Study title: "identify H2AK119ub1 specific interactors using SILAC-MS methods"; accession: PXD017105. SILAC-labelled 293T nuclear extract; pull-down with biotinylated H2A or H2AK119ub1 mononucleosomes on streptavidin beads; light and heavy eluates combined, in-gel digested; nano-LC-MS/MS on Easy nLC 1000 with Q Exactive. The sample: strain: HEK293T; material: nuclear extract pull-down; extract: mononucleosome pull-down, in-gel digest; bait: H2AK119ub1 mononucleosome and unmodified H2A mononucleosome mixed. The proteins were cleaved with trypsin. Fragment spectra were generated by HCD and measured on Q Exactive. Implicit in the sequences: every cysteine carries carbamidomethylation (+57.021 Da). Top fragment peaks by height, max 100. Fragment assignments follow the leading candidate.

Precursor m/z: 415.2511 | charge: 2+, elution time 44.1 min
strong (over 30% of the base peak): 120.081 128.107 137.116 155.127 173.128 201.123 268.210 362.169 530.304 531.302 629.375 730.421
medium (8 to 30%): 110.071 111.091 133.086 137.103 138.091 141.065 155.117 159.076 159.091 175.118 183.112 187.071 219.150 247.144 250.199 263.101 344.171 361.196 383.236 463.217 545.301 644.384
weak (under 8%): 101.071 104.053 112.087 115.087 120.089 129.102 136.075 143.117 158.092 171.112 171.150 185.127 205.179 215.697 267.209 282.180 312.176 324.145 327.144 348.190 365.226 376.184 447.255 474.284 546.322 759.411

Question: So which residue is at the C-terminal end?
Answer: K = lysine.

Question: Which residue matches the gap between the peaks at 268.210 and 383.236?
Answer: Here the gap is 115.026, a match for aspartate (D) with its residue mass of 115.027.

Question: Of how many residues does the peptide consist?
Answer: Length: 7 residues.

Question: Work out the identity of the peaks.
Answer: 155.127 y1 +K[+8.0142] | 268.210 y2 +L | 383.236 y3 +D | 530.304 y4 +F | 629.375 y5 +V | 730.421 y6 +T | 201.123 b2 +VT | 447.255 b4 +VF | 137.116 y1-H2O | 250.199 y2-H2O | 365.226 y3-H2O | 183.112 b2-H2O | 282.180 b3-H2O | 173.128 a2 | 219.150 internal-VF-CO | 247.144 internal-VF | 263.101 internal-FD | 348.190 internal-TVF | 362.169 internal-VFD | 376.184 internal-FDL | 463.217 internal-TVFD | 120.081 immonium F

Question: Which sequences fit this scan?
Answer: VTVFDLK[+8.0142] (confidence 99%)

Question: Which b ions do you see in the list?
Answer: b2 and b4.

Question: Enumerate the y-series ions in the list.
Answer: y1, y2, y3, y4, y5 and y6.